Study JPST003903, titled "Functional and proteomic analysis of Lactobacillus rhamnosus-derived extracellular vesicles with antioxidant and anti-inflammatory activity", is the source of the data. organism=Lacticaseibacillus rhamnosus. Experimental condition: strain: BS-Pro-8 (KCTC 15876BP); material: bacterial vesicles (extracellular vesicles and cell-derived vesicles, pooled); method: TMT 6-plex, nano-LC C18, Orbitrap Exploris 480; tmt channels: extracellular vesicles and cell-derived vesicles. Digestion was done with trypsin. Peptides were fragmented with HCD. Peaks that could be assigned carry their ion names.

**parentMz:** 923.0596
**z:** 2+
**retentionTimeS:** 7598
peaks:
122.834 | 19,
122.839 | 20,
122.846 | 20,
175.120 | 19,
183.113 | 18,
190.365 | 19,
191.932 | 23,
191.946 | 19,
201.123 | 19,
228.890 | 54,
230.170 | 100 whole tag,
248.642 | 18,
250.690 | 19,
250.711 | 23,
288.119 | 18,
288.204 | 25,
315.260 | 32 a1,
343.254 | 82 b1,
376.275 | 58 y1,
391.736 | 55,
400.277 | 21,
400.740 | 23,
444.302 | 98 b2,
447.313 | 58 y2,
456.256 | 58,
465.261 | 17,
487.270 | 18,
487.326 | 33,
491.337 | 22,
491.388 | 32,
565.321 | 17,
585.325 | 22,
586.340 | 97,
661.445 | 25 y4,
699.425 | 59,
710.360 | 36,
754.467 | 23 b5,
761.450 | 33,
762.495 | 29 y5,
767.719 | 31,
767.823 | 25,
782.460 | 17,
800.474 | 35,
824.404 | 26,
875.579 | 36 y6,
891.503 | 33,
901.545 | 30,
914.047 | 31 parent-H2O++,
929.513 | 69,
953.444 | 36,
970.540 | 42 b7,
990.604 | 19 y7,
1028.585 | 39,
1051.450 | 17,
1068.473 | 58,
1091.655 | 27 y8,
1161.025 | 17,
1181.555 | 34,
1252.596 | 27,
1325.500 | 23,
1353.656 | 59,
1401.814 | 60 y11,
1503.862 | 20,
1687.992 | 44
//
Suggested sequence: [TMT6plex]-LTPNVTDITTIAK[TMT6plex]
ID confidence: 0.99
PTMs: a TMT 6/10/11-plex tag on the N-terminus and a TMT 6/10/11-plex tag on K13
Molecular formula: C77[13C]8H147N17[15N]2O25
Error: +1.2 ppm
Matched intensity: 32%
Backbone bonds with an ion: 9 of 12
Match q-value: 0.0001
Source protein: Dihydroorotate dehydrogenase (pyrD, A0AB74ICF2)
Position in protein: 165-177
Measured neutral mass: 1844.105 Da
Probable co-eluting peptide: [TMT6plex]-GEAVITEVTGEVTAIDENPAEHTR, 3+, precursor 923.14. Ions: y1 at 175.120 | b3 at 487.270 | b4 at 586.340 | b5 at 699.425 | y6 at 710.360 | b6 at 800.474 | y7 at 824.404 | b7 at 929.513 | y8 at 953.444 | b8 at 1028.585 | y9 at 1068.473 | y10 at 1181.555 | y11 at 1252.596